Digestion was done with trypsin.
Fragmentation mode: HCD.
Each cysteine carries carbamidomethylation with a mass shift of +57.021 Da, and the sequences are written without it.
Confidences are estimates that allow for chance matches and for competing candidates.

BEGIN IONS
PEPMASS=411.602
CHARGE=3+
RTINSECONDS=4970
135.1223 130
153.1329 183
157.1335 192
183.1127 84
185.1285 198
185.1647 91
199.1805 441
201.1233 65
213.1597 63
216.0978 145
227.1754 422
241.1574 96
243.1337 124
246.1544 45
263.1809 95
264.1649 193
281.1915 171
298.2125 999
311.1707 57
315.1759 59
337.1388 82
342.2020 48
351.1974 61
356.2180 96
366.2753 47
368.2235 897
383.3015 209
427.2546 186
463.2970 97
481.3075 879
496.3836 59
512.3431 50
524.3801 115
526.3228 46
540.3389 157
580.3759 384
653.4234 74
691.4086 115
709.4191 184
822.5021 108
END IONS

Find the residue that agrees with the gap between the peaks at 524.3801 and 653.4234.
The observed gap, 129.0433, agrees with the residue mass of glutamate (E), 129.0426.

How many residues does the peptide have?
Residue count: 11.

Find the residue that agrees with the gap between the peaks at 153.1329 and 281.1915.
Observed difference: 128.0586. Matching residue: glutamine (Q). Residue mass: 128.0586.

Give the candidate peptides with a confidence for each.
1) LIALLEVLSQK[Label:13C(6)], probability 99%

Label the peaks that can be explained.
153.13 is y1 | 281.19 is y2 | 368.22 is y3 | 481.31 is y4 | 241.16 is y4(2+) | 580.38 is y5 | 709.42 is y6 | 822.50 is y7 | 227.18 is b2 | 298.21 is b3 | 524.38 is b5 | 653.42 is b6 | 135.12 is y1-H2O | 263.18 is y2-H2O | 264.16 is y2-NH3 | 351.20 is y3-NH3 | 463.30 is y4-H2O | 691.41 is y6-H2O | 199.18 is a2 | 496.38 is a5 | 157.13 is internal IA-CO | 183.11 is internal LS-H2O | 185.13 is internal IA | 185.16 is internal VL-CO | 201.12 is internal LS | 213.16 is internal VL | 216.10 is internal SQ | 243.13 is internal LE | 342.20 is internal LEV | 356.22 is internal LLE | 427.25 is internal ALLE

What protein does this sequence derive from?
Filamin-A (FLNA, P21333), residues 77 to 87; the same sequence is also encoded elsewhere (other genes: 2).